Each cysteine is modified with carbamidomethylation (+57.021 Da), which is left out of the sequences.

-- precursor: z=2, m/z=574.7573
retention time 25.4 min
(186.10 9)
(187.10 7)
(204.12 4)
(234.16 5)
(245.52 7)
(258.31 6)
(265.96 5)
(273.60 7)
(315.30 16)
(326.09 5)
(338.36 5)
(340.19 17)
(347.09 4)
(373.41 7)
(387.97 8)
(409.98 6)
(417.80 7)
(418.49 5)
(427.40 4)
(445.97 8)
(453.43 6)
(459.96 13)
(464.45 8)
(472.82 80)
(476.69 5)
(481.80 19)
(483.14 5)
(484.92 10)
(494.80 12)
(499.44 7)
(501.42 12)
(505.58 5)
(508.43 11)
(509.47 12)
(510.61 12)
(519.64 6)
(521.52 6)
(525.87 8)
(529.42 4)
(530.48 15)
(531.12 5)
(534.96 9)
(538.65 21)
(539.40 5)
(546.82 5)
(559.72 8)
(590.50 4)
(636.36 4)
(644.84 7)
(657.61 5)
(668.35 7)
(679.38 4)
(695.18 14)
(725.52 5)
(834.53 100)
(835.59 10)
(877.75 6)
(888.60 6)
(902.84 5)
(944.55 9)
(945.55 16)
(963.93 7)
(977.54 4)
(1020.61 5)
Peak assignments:
234.16	y(2)
315.30	b(3)
464.45	y(4)
472.82	y(9)-H2O 2+
481.80	y(9) 2+
636.36	y(6)
668.35	b(7)-NH3
834.53	y(8)
835.59	y(8) M+1
944.55	y(9)-H2O
945.55	y(9)-NH3
Call: SVQPTGDDDSK - firm, 99%
PTMs: none
Chemical formula: C45H73N13O22
Monoisotopic mass: 1147.4993 Da
Mass error: +0.6 ppm
Bonds covered: 5 of 10
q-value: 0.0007
From protein: Dual specificity calcium/calmodulin-dependent 3',5'-cyclic nucleotide phosphodiesterase 1B (PDE1B, Q01061)
Protein's organism: Bos taurus

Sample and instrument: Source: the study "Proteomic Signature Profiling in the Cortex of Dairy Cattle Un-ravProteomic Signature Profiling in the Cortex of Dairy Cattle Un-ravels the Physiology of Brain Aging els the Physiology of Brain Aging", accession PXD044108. The sample under study is from Bos taurus. Experimental condition: material: brain cortex; health: healthy; treatment: adult (7-12 years). Protein cleavage by trypsin. Fragmentation was carried out by CID, with LTQ Orbitrap as the instrument. Expect fragment mass errors of up to 0.5 m/z.